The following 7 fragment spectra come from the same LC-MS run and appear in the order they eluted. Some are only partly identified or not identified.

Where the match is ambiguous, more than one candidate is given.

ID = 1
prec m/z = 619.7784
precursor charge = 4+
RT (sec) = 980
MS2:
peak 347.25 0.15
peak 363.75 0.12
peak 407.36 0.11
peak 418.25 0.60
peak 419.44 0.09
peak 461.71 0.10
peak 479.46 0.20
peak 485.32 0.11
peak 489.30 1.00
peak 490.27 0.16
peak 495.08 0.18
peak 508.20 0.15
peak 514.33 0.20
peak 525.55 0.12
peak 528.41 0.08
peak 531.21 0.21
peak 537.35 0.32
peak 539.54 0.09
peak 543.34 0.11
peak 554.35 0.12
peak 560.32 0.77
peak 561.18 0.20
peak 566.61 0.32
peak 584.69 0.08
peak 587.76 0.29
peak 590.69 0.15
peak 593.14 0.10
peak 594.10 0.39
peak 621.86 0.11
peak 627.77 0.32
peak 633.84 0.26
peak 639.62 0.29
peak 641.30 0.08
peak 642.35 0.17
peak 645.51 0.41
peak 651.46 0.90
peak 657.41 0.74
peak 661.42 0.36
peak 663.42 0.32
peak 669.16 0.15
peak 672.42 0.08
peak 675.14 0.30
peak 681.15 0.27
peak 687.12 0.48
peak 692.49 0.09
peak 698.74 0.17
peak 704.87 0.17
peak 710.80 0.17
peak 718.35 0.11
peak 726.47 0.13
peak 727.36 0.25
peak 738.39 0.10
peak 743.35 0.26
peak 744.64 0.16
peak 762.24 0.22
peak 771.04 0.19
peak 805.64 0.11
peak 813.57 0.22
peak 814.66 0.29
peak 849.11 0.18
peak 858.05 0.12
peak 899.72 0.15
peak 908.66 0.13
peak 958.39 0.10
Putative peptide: H(cam)SDSGSDSKHDATASSSTTAAATAR - 0.20 / (cam)-HSDSGSDSKHDATASSSTTAAATAR - 0.20 / HSDSGSD(cam)SKHDATASSSTTAAATAR - 0.10 / HSD(cam)SGSDSKHDATASSSTTAAATAR - 0.10
Localization is not certain.
Peak assignments, taking the likeliest candidate: 347.25 -> y3, 418.25 -> y4, 419.44 -> y4 M+1, 489.30 -> y5, 490.27 -> y5 M+1, 543.34 -> y6-NH3 or b16(3+), 560.32 -> y6, 561.18 -> y6 M+1, 633.84 -> y14(2+), 641.30 -> b12(2+), 661.42 -> y7, 663.42 -> b20(3+), 687.12 -> b21(3+), 727.36 -> b14(2+), 743.35 -> b7, 771.04 -> b15(2+), 858.05 -> b17(2+), 908.66 -> b18(2+), 958.39 -> b9

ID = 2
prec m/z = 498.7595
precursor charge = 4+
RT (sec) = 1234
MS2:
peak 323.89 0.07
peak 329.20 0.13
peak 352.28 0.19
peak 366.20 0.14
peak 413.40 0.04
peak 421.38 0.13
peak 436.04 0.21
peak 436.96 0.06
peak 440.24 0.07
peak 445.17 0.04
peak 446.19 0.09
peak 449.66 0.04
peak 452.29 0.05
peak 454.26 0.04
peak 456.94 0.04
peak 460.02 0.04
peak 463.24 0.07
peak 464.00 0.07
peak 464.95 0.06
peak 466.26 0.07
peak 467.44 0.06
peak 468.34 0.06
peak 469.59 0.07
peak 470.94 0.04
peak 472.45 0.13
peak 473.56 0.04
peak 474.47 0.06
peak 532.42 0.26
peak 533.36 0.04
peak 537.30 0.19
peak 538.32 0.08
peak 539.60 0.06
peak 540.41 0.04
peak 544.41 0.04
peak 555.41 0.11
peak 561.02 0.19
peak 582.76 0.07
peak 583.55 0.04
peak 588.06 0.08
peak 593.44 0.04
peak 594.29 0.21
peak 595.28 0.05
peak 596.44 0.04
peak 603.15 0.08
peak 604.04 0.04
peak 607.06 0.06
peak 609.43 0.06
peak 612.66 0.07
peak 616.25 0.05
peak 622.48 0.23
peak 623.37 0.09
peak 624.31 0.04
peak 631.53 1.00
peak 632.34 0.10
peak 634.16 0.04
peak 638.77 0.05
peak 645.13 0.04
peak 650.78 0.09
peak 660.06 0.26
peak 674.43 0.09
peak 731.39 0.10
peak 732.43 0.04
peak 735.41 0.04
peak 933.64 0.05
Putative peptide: (cam)-RPPEGHPTPRPASPEPGR - 0.40 / RPPEGH(cam)PTPRPASPEPGR - 0.20 / RPPE(cam)GHPTPRPASPEPGR - 0.15
Localization is not certain.
Peak assignments, taking the likeliest candidate: 329.20 -> y3, 366.20 -> b6(2+), 421.38 -> y12(3+) or b11-H2O(3+), 440.24 -> y4-H2O, 532.42 -> y10(2+), 537.30 -> b4, 555.41 -> y5, 594.29 -> b5, 595.28 -> b5 M+1, 622.48 -> y12-H2O(2+), 631.53 -> y12(2+), 731.39 -> b6, 732.43 -> b6 M+1

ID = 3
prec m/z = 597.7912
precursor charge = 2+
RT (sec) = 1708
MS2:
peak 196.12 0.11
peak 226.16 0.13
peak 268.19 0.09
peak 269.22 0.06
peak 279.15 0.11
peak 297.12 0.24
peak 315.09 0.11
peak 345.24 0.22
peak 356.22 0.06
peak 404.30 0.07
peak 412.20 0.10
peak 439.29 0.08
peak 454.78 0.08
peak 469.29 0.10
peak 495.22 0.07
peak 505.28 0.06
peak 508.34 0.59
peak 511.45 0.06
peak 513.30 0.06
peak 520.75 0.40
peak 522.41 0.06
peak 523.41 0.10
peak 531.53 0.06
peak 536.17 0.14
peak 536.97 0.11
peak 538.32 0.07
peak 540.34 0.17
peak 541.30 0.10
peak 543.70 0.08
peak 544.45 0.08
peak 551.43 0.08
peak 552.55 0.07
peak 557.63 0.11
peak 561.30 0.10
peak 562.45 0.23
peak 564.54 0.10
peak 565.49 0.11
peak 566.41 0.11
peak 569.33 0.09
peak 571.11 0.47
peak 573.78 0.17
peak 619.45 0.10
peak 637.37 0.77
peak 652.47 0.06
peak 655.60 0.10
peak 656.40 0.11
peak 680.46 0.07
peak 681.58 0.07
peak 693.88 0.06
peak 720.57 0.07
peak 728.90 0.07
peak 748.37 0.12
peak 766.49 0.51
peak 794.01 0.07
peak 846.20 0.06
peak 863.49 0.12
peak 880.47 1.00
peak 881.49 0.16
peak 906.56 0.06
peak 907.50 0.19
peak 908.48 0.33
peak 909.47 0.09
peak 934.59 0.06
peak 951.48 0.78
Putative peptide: (fo)-SKANEEYGLR - 0.85
Formula: C50H79N15O19
Peak assignments: 226.16 -> b2-H2O, 297.12 -> b3-H2O, 315.09 -> b3, 345.24 -> y3, 412.20 -> b4-NH3, 508.34 -> y4, 540.34 -> y9(2+) or b5-H2O, 637.37 -> y5, 748.37 -> y6-H2O, 766.49 -> y6, 880.47 -> y7, 881.49 -> y7 M+1, 907.50 -> b8, 951.48 -> y8

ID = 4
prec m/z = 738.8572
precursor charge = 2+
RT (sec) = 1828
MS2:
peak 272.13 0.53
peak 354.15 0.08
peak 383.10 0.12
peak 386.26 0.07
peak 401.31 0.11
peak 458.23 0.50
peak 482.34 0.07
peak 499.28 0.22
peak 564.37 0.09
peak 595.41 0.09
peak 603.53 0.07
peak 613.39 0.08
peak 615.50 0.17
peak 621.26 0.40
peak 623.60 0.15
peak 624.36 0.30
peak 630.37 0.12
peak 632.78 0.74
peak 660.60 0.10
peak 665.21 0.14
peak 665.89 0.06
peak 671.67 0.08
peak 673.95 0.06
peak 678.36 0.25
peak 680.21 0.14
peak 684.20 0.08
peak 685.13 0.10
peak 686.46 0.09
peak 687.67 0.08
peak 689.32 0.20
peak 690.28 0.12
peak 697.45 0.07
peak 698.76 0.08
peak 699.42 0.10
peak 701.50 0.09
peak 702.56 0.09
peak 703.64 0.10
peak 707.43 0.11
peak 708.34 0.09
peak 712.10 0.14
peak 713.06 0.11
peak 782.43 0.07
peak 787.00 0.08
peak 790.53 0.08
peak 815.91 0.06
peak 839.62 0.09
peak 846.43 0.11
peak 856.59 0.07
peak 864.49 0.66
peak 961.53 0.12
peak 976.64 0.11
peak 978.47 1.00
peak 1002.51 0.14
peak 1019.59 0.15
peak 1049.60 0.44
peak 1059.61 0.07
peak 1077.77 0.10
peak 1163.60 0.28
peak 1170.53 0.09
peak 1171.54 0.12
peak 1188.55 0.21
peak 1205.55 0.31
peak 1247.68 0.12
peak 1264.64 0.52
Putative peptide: VITNANE(cam)NYEPR - 0.45 / VITNANENYE(cam)PR - 0.30
Localization is not certain.
Peak assignments, taking the likeliest candidate: 272.13 -> y2, 401.31 -> y3, 482.34 -> b5-NH3, 499.28 -> b5, 564.37 -> y4, 595.41 -> b6-H2O, 613.39 -> b6, 632.78 -> y10(2+), 678.36 -> y5, 689.32 -> y11(2+), 782.43 -> b7-NH3, 846.43 -> y6-H2O, 864.49 -> y6, 978.47 -> y7, 1049.60 -> y8, 1059.61 -> b9-NH3, 1163.60 -> y9, 1188.55 -> b10-NH3, 1205.55 -> b10, 1264.64 -> y10

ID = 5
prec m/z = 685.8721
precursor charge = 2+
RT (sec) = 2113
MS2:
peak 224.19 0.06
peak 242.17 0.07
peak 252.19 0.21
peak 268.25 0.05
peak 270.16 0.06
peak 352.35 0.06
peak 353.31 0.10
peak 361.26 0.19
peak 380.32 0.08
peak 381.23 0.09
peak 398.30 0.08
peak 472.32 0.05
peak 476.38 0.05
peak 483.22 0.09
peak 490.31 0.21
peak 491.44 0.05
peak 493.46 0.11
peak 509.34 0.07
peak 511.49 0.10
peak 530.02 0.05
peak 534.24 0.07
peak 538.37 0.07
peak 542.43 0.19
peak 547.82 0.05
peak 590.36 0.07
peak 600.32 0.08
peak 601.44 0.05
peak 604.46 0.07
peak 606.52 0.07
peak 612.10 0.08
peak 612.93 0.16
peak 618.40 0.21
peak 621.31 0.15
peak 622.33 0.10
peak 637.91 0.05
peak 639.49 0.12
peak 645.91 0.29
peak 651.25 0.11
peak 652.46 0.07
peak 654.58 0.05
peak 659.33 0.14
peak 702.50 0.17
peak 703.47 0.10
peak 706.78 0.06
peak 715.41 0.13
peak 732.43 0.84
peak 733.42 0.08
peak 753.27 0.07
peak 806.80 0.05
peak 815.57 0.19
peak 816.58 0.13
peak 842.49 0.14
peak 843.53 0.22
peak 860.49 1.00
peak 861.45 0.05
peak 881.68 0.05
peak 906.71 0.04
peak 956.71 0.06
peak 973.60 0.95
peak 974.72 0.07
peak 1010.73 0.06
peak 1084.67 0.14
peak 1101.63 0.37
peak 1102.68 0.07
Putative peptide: (fo)-KLQLQNQESVR - 0.70 / K(fo)LQLQNQESVR - 0.20
Localization is not certain.
Peak assignments, taking the likeliest candidate: 242.17 -> a2, 252.19 -> b2-H2O, 270.16 -> b2, 361.26 -> y3, 380.32 -> b3-H2O, 381.23 -> b3-NH3, 398.30 -> b3, 472.32 -> y4-H2O, 490.31 -> y4, 491.44 -> y4 M+1, 493.46 -> b4-H2O, 511.49 -> b4, 542.43 -> y9-H2O(2+), 600.32 -> y5-H2O, 618.40 -> y5, 639.49 -> b5, 715.41 -> y6-NH3, 732.43 -> y6, 733.42 -> y6 M+1, 842.49 -> y7-H2O, 843.53 -> y7-NH3, 860.49 -> y7, 861.45 -> y7 M+1, 881.68 -> b7, 973.60 -> y8, 974.72 -> y8 M+1, 1010.73 -> b8, 1084.67 -> y9-NH3, 1101.63 -> y9, 1102.68 -> y9 M+1

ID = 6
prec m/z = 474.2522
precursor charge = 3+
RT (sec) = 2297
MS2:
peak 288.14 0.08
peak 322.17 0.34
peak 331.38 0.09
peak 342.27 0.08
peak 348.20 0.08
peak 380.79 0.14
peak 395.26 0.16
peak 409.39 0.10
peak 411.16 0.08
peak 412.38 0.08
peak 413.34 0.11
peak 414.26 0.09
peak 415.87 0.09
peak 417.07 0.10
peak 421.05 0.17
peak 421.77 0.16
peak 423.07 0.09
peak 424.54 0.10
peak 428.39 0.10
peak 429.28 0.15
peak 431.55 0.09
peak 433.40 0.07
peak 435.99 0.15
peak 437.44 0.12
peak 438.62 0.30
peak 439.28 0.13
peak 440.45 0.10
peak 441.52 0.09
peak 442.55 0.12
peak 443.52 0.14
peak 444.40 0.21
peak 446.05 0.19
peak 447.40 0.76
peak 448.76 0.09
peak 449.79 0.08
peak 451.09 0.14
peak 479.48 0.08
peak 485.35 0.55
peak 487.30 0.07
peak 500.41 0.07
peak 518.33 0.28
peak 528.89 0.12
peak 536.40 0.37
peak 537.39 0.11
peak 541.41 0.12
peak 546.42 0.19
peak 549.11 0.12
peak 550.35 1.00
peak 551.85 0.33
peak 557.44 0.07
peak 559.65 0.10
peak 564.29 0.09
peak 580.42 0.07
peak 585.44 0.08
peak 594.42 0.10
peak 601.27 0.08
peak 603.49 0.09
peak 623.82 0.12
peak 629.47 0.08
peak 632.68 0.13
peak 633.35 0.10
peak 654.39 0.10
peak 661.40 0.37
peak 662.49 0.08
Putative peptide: (fo)-YRQQRPLEFR - 0.75
Peak assignments: 322.17 -> y2, 331.38 -> y5(2+), 348.20 -> b2, 380.79 -> b5(2+), 409.39 -> y6(2+), 429.28 -> b6(2+), 451.09 -> y3, 550.35 -> b8(2+), 564.29 -> y4, 623.82 -> b9(2+), 661.40 -> y5, 662.49 -> y5 M+1

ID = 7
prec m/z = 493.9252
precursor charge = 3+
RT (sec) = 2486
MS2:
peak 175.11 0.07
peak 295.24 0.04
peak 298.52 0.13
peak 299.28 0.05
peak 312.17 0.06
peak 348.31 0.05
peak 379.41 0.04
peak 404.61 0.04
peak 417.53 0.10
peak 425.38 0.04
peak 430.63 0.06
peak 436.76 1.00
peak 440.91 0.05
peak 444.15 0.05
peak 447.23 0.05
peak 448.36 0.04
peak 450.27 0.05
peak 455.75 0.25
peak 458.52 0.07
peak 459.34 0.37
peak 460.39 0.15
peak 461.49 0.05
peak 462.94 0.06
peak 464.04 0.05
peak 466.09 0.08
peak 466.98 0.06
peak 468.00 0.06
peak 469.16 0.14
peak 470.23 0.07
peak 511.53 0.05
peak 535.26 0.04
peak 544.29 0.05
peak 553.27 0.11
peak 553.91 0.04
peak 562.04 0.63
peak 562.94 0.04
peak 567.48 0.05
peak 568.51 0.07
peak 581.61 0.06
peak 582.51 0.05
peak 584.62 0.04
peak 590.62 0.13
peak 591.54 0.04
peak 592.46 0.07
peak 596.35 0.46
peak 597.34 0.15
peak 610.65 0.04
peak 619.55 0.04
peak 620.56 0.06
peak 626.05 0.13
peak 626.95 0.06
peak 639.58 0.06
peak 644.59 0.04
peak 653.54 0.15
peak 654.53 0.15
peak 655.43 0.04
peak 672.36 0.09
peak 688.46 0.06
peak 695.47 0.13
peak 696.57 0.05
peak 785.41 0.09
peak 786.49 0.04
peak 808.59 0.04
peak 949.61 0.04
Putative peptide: (cam)-DGKWQIVHFHR - 0.35 / D(cam)GKWQIVHFHR - 0.30 / DGK(cam)WQIVHFHR - 0.10
Localization is not certain.
Peak assignments, taking the likeliest candidate: 175.11 -> y1, 295.24 -> y2-NH3, 312.17 -> y2, 348.31 -> y5(2+), 436.76 -> y10(3+), 459.34 -> y3, 460.39 -> y3 M+1, 469.16 -> y7(2+), 544.29 -> b4, 562.04 -> y8(2+), 596.35 -> y4, 597.34 -> y4 M+1, 626.05 -> y9(2+), 653.54 -> b10(2+), 672.36 -> b5, 695.47 -> y5, 696.57 -> y5 M+1, 785.41 -> b6, 786.49 -> b6 M+1, 808.59 -> y6

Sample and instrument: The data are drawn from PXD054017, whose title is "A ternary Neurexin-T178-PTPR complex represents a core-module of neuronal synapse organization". The study's record names Mus musculus and Rattus norvegicus. The protease here was trypsin. Expect fragment mass errors of up to 0.5 m/z.